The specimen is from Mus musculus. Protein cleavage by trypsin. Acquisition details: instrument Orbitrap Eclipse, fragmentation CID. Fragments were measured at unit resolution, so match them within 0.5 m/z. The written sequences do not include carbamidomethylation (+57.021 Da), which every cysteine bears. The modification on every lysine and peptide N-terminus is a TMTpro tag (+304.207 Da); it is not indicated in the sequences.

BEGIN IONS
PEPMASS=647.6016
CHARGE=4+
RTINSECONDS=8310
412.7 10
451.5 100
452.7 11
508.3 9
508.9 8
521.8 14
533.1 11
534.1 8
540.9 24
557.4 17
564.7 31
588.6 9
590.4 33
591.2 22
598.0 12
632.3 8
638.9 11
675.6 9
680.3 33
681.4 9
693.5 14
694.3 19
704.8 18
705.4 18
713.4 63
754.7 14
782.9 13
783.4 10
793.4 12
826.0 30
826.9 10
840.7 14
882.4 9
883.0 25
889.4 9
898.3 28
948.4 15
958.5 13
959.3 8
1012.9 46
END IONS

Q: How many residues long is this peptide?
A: Number of residues: 17.

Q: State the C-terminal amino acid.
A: Lysine (K).

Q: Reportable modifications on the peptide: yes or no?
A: No.

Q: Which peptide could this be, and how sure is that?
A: DIFLDDGVDEQVLMELK
Estimated probability: 0.99
Alternatives: none in contention

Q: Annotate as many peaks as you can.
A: 412.7 is y4^2 | 451.5 is y1 | 564.7 is y2 | 590.4 is b8^2 | 680.3 is b3 | 681.4 is b3 isotope | 693.5 is y3 | 705.4 is y9^2 | 754.7 is y10^2 | 782.9 is y11^2 | 793.4 is b4 | 826.0 is b12^2 | 840.7 is y12^2 | 882.4 is b13^2 | 898.3 is y13^2 | 948.4 is b14^2 | 1012.9 is b15^2